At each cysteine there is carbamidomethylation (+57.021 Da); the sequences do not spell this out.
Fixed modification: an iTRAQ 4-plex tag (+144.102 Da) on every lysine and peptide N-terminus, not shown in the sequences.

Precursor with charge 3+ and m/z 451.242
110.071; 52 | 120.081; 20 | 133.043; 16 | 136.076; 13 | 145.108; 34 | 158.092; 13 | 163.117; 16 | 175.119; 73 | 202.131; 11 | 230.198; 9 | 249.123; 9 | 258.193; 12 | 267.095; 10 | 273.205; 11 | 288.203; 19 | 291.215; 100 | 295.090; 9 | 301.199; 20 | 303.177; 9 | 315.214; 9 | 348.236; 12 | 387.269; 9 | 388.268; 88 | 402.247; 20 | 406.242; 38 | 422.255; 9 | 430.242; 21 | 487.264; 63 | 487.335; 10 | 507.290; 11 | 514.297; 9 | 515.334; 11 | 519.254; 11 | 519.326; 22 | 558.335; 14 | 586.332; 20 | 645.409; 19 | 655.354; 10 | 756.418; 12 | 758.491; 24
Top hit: GVEGVSCLDK
Assignment confidence: firm
Modified residues: only the fixed ones; Cleavages seen: 8 of 9; Neutral mass: 1350.704 Da
Interpreted peaks:
291.215 → y1 +K
406.242 → y2 +D
519.326 → y3 +L
202.131 → b1 +G
301.199 → b2 +V
430.242 → b3 +E
487.264 → b4 +G
586.332 → b5 +V
655.354 → b6-H2O
273.205 → a2
402.247 → a3
558.335 → a5
133.043 → C(cam) immonium
145.108 → cleaved tag

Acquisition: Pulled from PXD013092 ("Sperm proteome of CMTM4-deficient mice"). The sample was prepared from Mus musculus. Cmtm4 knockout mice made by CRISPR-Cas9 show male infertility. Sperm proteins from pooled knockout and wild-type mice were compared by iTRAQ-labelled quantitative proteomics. Digestion of the proteins employed trypsin. Analysis was carried out on Q Exactive.